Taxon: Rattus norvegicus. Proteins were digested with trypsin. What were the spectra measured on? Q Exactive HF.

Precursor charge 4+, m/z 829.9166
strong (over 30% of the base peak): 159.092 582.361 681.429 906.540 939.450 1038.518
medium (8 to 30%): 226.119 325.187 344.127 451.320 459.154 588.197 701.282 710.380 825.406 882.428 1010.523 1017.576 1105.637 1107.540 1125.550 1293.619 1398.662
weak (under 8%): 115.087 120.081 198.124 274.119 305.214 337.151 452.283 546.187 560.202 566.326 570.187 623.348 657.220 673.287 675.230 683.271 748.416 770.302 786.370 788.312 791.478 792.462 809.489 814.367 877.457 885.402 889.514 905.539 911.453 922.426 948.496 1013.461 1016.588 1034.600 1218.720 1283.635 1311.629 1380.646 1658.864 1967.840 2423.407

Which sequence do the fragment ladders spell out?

Precursor: m/z 829.9166; charge: 4+; neutral mass: 3315.637 Da.

From a start of water plus a proton (19.018), the y ions read from the C-terminal end:
y1 451.320: +432.302 = K(+304.21)
y2 582.361: +131.041 = M
y3 681.429: +99.068 = V
y4 809.489: +128.060 = Q
y5 906.540: +97.051 = P
y6 1034.600: +128.060 = Q
y7 1105.637: +71.037 = A
y8 1218.720: +113.083 = L/I
From the final y ion to the whole peptide (MH+): 2097.92 = a gap, not read here

In the b series, reading runs from the N-terminus and begins at a proton (1.007):
b1 452.283: +451.276 = F with the terminal +304.21
b2 566.326: +114.043 = N
b3 623.348: +57.022 = G
b4 710.380: +87.032 = S
b5 825.406: +115.026 = D
b6 882.428: +57.022 = G
b7 939.450: +57.022 = G
b8 1038.518: +99.068 = V
b9 1125.550: +87.032 = S
b10 1311.629: +186.079 = W
b11 1398.662: +87.033 = S

Between the cleavages of b 1398.662 and y 1218.720, by the precursor mass: 700.27 = a gap, not read here

Putting the steps together: (tmtpro)-FNGSDGGVSWS<700.27>LAQPQVMK(tmtpro). This is not a full sequence. Read L as L or I.

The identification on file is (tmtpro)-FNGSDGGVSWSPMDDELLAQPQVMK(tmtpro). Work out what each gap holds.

700.27 = PMDDEL (calculated 700.274)
The whole peptide comes to 3315.640 Da, against 3315.637 measured.

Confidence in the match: almost certain
Fragment ions: 120.081 = F immonium | 159.092 = W immonium | 198.124 = int QP-CO | 226.119 = int QP | 274.119 = int SW | 305.214 = intact tag | 325.187 = int PQV | 344.127 = int PMD | 451.320 = y(1) | 452.283 = b(1) | 459.154 = int PMDD | 566.326 = b(2) | 582.361 = y(2) | 588.197 = int PMDDE | 623.348 = b(3) | 681.429 = y(3) | 701.282 = int PMDDEL | 710.380 = b(4) | 791.478 = y(4)-H2O | 792.462 = y(4)-NH3 | 809.489 = y(4) | 825.406 = b(5) | 882.428 = b(6) | 889.514 = y(5)-NH3 | 906.540 = y(5) | 911.453 = a(7) | 922.426 = b(7)-NH3 | 939.450 = b(7) | 1010.523 = a(8) | 1017.576 = y(6)-NH3 | 1034.600 = y(6) | 1038.518 = b(8) | 1105.637 = y(7) | 1107.540 = b(9)-H2O | 1125.550 = b(9) | 1218.720 = y(8) | 1283.635 = a(10) | 1293.619 = b(10)-H2O | 1311.629 = b(10) | 1380.646 = b(11)-H2O | 1398.662 = b(11) | 1967.840 = b(16)-H2O